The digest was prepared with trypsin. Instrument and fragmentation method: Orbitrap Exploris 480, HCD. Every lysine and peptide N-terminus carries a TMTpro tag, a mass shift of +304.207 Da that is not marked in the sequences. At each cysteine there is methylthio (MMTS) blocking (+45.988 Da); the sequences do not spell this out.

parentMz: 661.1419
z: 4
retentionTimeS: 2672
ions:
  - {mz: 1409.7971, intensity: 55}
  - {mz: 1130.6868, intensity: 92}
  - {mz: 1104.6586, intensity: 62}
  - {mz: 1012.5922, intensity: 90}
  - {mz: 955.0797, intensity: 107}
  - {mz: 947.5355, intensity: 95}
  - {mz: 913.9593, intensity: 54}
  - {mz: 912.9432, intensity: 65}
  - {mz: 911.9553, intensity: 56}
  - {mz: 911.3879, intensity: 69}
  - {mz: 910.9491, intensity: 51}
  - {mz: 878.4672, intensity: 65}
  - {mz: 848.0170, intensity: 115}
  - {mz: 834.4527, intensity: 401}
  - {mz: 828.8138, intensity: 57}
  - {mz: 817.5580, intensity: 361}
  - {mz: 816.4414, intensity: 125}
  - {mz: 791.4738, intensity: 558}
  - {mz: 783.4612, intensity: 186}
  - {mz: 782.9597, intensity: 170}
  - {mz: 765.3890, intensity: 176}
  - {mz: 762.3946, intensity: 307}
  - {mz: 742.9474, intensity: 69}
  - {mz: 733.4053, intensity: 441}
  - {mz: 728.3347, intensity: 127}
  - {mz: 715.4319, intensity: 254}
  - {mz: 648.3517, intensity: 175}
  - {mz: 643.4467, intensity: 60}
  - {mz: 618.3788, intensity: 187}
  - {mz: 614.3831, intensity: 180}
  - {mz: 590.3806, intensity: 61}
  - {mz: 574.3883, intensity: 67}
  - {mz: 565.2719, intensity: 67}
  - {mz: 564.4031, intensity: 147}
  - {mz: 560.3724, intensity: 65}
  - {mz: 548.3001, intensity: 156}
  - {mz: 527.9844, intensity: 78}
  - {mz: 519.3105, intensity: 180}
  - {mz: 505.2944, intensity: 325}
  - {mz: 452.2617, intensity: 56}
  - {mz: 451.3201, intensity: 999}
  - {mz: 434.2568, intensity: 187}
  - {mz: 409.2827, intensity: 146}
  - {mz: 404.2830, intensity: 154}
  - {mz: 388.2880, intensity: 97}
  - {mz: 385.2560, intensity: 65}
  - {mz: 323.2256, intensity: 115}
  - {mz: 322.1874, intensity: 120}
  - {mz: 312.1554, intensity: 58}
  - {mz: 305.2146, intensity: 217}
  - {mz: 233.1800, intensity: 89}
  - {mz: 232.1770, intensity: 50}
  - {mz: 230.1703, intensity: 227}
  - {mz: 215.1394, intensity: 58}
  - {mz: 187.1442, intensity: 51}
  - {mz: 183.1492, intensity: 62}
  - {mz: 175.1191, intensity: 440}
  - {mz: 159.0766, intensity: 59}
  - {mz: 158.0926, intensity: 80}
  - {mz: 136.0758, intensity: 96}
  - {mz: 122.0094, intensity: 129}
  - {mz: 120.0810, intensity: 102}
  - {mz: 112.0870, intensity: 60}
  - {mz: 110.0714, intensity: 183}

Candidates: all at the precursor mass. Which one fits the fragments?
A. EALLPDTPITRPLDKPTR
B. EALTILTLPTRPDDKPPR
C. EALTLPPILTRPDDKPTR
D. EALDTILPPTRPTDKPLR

D = EALDTILPPTRPTDKPLR. b and y ions with a match: 7 for A, 6 for B, 6 for C and 18 for D.

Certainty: 99%
Annotation:
175.1191,y1
385.2560,y3
817.5580,y4
409.2827,y4++
1130.6868,y7
742.9474,y10++
791.4738,y11++
527.9844,y11+++
848.0170,y12++
955.0797,y14++
1012.5922,y15++
1104.6586,y17++
434.2568,b1
505.2944,b2
618.3788,b3
733.4053,b4
834.4527,b5
947.5355,b6
158.0926,y1-NH3
782.9597,y11-NH3++
816.4414,b5-H2O
590.3806,a3
187.1442,int TI-CO
215.1394,int TI
452.2617,int PPTR
643.4467,int KPL
112.0870,imm(R-NH3)
305.2146,tag ion
783.4612,y11-NH3++ isotope